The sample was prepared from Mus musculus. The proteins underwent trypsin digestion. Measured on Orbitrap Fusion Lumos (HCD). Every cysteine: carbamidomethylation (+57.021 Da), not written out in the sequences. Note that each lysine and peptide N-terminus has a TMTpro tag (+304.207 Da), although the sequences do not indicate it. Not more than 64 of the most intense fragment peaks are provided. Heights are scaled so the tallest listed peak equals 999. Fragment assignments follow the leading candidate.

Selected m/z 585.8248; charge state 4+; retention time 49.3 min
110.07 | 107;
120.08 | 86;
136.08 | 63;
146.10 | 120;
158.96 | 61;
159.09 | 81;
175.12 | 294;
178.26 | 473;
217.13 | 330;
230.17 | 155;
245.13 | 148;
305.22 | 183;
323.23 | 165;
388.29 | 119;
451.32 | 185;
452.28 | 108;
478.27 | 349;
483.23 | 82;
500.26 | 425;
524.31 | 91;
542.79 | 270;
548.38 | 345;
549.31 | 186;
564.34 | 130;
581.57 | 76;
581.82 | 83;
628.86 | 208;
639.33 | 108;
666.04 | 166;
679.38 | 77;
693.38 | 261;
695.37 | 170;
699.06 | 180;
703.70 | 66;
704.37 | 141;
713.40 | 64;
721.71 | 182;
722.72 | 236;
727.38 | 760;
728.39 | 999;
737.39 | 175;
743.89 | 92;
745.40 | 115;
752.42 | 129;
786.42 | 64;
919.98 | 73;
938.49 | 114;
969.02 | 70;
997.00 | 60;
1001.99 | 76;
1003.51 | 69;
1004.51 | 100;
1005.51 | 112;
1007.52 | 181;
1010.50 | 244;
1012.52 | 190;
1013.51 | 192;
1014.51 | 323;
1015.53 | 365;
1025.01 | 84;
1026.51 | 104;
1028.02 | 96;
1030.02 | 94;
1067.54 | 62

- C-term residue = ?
  Arginine [R].

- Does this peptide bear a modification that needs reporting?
  None to report.

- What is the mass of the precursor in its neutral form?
  In daltons, 2339.270, from (m/z − 1.00728) × 4.

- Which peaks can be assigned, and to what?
  175.12 -> y1 +R, 500.26 -> y4 +PNN, 478.27 -> y7^2 +WIR, 542.79 -> y8^2 +E, 549.31 -> y10^3 +KE, 452.28 -> b1 +F, 695.37 -> b3 +QD, 564.34 -> b4^2 +K, 628.86 -> b5^2 +E, 693.38 -> b6^2 +E, 786.42 -> b7^2 +W, 483.23 -> y4-NH3, 639.33 -> y5-NH3, 752.42 -> y6-NH3, 938.49 -> y7-NH3, 1067.54 -> y8-NH3, 581.57 -> parent-NH3^4, 120.08 -> immonium F, 159.09 -> immonium W, 305.22 -> whole tag, 581.82 -> parent-NH3^4 iso1

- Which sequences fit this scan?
  FQDKEEWIRPNNR
Certainty: almost certain
Close rivals: -

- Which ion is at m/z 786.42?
  That's b7^2 at m/z 786.42, in other words the first 7 residues (FQDKEEW), charge 2+.

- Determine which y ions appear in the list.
  y1, y4, y7, y8 and y10.

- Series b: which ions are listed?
  b1, b3, b4, b5, b6 and b7.